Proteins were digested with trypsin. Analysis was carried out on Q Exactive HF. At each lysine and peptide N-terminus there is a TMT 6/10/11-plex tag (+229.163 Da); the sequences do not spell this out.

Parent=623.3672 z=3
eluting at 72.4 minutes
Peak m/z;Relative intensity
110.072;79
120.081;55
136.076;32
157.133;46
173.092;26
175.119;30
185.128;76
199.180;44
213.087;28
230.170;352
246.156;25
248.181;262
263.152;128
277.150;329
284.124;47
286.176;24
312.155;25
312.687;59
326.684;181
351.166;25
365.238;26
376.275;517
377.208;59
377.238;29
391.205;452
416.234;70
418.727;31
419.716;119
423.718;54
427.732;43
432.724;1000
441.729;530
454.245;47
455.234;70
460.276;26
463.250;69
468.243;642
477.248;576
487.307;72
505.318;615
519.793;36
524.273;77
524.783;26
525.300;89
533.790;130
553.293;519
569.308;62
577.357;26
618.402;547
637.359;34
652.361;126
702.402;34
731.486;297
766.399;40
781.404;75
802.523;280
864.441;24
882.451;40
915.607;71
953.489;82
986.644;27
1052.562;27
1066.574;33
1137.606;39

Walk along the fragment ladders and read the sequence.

Converting the precursor at m/z 623.3672 (3+) to neutral mass gives 1867.080 Da.

Series: y; read from: C-terminus; start: water plus a proton (19.018):
y1 376.275: +357.257 = K(+229.16)
y2 505.318: +129.043 = E
y3 618.402: +113.084 = L/I
y4 731.486: +113.084 = L/I
y5 802.523: +71.037 = A
y6 915.607: +113.084 = L/I
y7 986.644: +71.037 = A
Gap between the last y ion and the whole peptide (MH+): 881.44 = a gap (residues unknown)

b ions read from the N-terminal end; the starting point is a proton (1.007):
b? 416.234: +415.227 = a gap that fits W, or A + D, or E + G, after taking off the terminal +229.16 (order open)
b? 553.293: +137.059 = H
b? 652.361: +99.068 = V
b? 781.404: +129.043 = E
b? 882.451: +101.047 = T
b? 953.489: +71.038 = A
b? 1066.574: +113.085 = L/I
b? 1137.606: +71.032 = A

Sequence with mass gaps: <415.227>HVETALALLEK. Each L may be isoleucine.

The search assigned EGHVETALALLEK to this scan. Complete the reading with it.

415.227: (tmt)-EG, 415.227 by calculation
Total: 1867.082 Da calculated, 1867.080 Da from the precursor.

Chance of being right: 0.99
Labelled peaks: imm. H 110.072, int AL-CO 157.133, int TA 173.092, int AL 185.128, intact tag 230.170, b3^2+ 277.150, int TAL 286.176, b4^2+ 326.684, y1 376.275, b5^2+ 391.205, b2 416.234, b6-H2O^2+ 432.724, b6^2+ 441.729, b7-H2O^2+ 468.243, b7^2+ 477.248, y2-H2O 487.307, y2 505.318, b8-H2O^2+ 524.783, a3 525.300, b8^2+ 533.790, b3 553.293, b9^2+ 569.308, y3 618.402, b4 652.361, y4 731.486, b5 781.404, y5 802.523, b6-H2O 864.441, b6 882.451, y6 915.607, b7 953.489, y7 986.644, b8 1066.574, b9 1137.606